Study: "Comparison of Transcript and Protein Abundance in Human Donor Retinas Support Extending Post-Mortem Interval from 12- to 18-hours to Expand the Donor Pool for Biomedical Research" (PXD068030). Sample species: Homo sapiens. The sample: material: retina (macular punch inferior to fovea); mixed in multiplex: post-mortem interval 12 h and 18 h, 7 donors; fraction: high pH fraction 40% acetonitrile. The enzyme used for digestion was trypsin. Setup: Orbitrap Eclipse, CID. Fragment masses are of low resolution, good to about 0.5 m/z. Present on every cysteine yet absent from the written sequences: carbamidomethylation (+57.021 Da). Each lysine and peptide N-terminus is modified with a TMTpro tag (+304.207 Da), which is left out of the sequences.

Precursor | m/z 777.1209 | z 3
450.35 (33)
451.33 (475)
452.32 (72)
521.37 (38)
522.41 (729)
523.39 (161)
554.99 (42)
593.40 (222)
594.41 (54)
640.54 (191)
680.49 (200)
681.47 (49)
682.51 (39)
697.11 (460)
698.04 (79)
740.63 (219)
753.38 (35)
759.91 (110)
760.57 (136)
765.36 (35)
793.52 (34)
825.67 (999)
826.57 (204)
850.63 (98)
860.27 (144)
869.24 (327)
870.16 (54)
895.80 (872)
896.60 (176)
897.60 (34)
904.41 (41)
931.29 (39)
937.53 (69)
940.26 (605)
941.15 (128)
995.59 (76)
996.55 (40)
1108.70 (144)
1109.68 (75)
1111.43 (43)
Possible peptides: {"MFDVVVIGGGISGLSAAK": "99%"}
Elemental formula: C93[13C]14H179N21[15N]4O29S; Monoisotopic mass: 2328.3372 Da; Error: +1.6 ppm; Species: Homo sapiens; Cleavage: one end was not made by the enzyme
Identified fragments:
- y1, 451.33
- y1 13C, 452.32
- y2, 522.41
- y2 13C, 523.39
- y3, 593.40
- y3 13C, 594.41
- b10++, 640.54
- y4, 680.49
- y4 13C, 681.47
- b11++, 697.11
- b12++, 740.63
- b13-H2O++, 759.91
- y5, 793.52
- b14++, 825.67
- y6, 850.63
- b15-H2O++, 860.27
- b15++, 869.24
- b16-H2O++, 895.80
- y7, 937.53
- b17++, 940.26
- b6, 995.59
- b6 13C, 996.55
- b7, 1108.70
- b7 13C, 1109.68